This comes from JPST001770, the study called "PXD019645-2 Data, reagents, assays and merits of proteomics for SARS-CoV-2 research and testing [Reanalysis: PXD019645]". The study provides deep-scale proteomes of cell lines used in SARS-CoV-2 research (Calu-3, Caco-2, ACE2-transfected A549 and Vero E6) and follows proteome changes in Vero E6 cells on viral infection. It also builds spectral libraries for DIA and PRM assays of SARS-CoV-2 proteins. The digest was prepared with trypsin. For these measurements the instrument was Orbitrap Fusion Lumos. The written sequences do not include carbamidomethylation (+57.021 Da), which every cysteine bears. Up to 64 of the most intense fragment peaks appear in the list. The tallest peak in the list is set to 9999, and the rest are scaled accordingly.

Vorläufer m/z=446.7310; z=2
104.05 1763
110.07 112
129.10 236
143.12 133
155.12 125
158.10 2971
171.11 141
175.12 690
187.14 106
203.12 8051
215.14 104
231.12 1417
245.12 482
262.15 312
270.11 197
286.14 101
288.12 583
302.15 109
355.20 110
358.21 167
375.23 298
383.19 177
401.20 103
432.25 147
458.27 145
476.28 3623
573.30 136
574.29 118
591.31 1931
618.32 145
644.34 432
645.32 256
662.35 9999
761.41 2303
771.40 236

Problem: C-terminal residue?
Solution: It is arginine (R).

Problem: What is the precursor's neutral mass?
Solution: 891.447 Da, which is the difference m/z − 1.00728 multiplied by 2.

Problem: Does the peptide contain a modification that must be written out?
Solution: None to report.

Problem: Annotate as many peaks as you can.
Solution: 175.12 [y1 +R] | 262.15 [y2 +S] | 375.23 [y3 +I] | 476.28 [y4 +T] | 591.31 [y5 +D] | 662.35 [y6 +A] | 761.41 [y7 +V] | 231.12 [b2 +MV] | 302.15 [b3 +A] | 245.12 [y2-17] | 358.21 [y3-17] | 458.27 [y4-18] | 573.30 [y5-18] | 644.34 [y6-18] | 645.32 [y6-17] | 203.12 [a2] | 143.12 [internal VA-28] | 171.11 [internal VA] | 187.14 [internal TI-28] | 215.14 [internal TI] | 270.11 [internal ADT-18] | 288.12 [internal ADT] | 401.20 [internal ADTI] | 104.05 [imm(M)]

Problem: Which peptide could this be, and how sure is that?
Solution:
1) MVADTISR - 0.99

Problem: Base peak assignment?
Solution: m/z 662.35 = y6; the last 6 residues (ADTISR), charge 1+.

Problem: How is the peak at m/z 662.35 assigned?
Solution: The identity of the m/z 662.35 peak is y6: the last 6 residues (ADTISR), charge 1+.

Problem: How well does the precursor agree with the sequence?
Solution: The calculated m/z equals 446.7315; accordingly, the error equals -1.1 ppm.

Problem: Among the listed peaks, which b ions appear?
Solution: b2 and b3.